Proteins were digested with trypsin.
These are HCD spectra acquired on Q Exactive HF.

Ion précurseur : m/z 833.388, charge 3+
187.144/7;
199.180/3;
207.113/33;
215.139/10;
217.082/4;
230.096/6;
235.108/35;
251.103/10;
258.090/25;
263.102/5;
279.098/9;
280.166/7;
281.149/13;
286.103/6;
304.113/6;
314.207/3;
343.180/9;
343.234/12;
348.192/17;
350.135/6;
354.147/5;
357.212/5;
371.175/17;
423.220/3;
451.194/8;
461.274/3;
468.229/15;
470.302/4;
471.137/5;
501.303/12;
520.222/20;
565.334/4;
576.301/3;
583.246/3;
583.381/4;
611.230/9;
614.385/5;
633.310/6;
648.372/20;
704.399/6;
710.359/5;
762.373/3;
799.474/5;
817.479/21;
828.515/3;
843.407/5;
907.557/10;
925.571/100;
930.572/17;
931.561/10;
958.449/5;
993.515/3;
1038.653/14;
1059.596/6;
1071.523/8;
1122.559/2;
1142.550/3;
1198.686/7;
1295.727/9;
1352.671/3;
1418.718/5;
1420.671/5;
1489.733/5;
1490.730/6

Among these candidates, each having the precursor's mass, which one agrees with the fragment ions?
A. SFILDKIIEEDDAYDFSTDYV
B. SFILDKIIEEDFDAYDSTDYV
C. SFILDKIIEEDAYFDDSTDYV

Candidate A: SFILDKIIEEDDAYDFSTDYV. Match counts for b and y ions: 11 for A, 9 for B and 9 for C.

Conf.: confident
Labelled peaks:
207.11	a2
235.11	b2
281.15	y2
286.10	STD-H2O internal
304.11	STD internal
348.19	b3
350.14	DAY internal
357.21	LDK internal
461.27	b4
576.30	b5
704.40	b6
799.47	b7-H2O
817.48	b7
930.57	b8
1059.60	b9
1418.72	b12
1489.73	b13
1490.73	b13 13C